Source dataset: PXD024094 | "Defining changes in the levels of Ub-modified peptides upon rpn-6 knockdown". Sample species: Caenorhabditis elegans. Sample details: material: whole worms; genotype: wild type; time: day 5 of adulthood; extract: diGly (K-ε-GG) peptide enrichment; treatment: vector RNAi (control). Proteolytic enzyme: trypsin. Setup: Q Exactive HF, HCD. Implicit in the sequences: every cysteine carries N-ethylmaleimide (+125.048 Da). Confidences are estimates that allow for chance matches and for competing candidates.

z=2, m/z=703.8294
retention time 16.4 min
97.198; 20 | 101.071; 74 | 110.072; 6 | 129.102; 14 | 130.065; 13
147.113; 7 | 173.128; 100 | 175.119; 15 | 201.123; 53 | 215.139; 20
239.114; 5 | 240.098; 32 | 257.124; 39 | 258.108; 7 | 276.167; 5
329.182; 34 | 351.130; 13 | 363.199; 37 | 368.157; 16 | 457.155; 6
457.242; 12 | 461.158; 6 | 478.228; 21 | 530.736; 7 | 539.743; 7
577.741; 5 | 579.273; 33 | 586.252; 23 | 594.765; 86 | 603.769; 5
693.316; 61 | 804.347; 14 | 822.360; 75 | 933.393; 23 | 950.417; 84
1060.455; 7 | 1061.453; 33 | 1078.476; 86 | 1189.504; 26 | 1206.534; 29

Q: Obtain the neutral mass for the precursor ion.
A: 1405.644 Da = 2 × (m/z − 1.00728).

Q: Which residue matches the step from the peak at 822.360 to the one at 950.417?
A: It works out to 128.057, which fits glutamine (Q) (residue mass 128.059).

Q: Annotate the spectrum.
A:
m/z 175.12: y1 +R
m/z 276.17: y2 +T
m/z 363.20: y3 +S
m/z 478.23: y4 +D
m/z 579.27: y5 +T
m/z 693.32: y6 +N
m/z 822.36: y7 +E
m/z 950.42: y8 +Q
m/z 1078.48: y9 +Q
m/z 539.74: y9 2+
m/z 1206.53: y10 +Q
m/z 603.77: y10 2+
m/z 201.12: b2 +SL
m/z 329.18: b3 +Q
m/z 457.24: b4 +Q
m/z 804.35: y7-H2O
m/z 933.39: y8-NH3
m/z 1061.45: y9-NH3
m/z 530.74: y9-H2O 2+
m/z 1189.50: y10-NH3
m/z 594.77: y10-H2O 2+
m/z 173.13: a2
m/z 240.10: QE-H2O internal
m/z 257.12: QQ internal
m/z 258.11: QE internal
m/z 101.07: immonium Q

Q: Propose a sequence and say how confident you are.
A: SLQQQENTDSTR (0.99)

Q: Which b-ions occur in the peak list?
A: b2, b3 and b4.